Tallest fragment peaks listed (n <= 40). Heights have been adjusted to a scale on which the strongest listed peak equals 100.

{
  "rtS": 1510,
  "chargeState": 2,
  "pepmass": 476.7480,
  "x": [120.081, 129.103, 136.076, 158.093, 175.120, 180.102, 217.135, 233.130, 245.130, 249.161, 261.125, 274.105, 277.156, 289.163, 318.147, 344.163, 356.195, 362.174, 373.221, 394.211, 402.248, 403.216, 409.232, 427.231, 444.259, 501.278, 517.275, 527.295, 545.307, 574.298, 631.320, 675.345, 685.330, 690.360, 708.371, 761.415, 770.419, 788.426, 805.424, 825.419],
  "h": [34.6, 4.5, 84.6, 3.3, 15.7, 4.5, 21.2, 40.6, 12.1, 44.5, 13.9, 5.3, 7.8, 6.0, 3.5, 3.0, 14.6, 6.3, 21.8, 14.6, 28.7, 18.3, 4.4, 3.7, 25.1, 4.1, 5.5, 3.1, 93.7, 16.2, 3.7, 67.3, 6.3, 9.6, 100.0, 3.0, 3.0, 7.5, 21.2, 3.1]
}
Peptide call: FPYTAPTR (99%)
Modifications: none
Elemental formula: C45H65N11O12
Monoisotopic mass: 951.4814 Da
Mass error: +0.0 ppm
Matched intensity: 71%
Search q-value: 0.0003
Ion assignments: imm(F) 120.081, imm(Y) 136.076, y1-NH3 158.093, y1 175.120, a2 217.135, int. PY-CO 233.130, b2 245.130, int. PY 261.125, int. PYT-H2O 344.163, y3-NH3 356.195, int. PYT 362.174, y3 373.221, y7-H2O 2+ 394.211, y7 2+ 403.216, y4-NH3 427.231, y4 444.259, y5-H2O 527.295, y5 545.307, y6-H2O 690.360, y6 708.371, y7 805.424
Further peaks fit a co-eluting peptide: YLTGDLGGR [z=2] - b2 277.156, y3 289.163, y4 402.248, y5 517.275, y6 574.298, y7 675.345, y8 788.426

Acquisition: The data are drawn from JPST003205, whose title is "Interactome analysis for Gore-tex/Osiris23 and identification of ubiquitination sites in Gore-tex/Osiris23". Sample from Drosophila melanogaster. The sample: strain: Schneider 2 (S2) cells; material: cultured cells; medium: Sf-900II serum-free medium. Digestion protease: trypsin.